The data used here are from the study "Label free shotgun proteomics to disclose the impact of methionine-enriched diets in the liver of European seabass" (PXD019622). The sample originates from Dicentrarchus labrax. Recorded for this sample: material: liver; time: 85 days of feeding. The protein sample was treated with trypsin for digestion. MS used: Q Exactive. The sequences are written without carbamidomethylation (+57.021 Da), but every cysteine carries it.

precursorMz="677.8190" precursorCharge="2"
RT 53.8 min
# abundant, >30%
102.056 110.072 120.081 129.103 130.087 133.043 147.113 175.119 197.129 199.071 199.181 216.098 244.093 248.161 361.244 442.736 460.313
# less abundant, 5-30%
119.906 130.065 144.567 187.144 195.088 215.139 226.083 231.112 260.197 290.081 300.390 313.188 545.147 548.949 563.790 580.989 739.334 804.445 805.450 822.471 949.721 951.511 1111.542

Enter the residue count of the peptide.
The peptide has 11 residues.

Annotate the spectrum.
147.113 y1 +K | 248.161 y2 +T | 361.244 y3 +L | 460.313 y4 +V | 822.471 y7 +NTF | 951.511 y8 +E | 1111.542 y9 +C | 244.093 b2 +NE | 129.103 y1-H2O | 130.087 y1-NH3 | 805.450 y7-NH3 | 226.083 b2-H2O | 216.098 a2 | 187.144 LT-CO internal | 197.129 LT-H2O internal | 215.139 LT internal | 290.081 EC internal | 102.056 E immonium | 120.081 F immonium | 133.043 C(cam) immonium

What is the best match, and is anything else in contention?
NECENTFVLTK
Confidence: very strong, 99%

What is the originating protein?
'Keratin, type II cytoskeletal 8' (KRT8, E6ZFH1), residues 230 to 240; it is shared, with other genes numbering 1.

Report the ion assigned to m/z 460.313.
m/z 460.313 corresponds to y4, i.e. the last 4 residues (VLTK), charge 1+.

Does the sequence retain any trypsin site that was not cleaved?
No missed sites.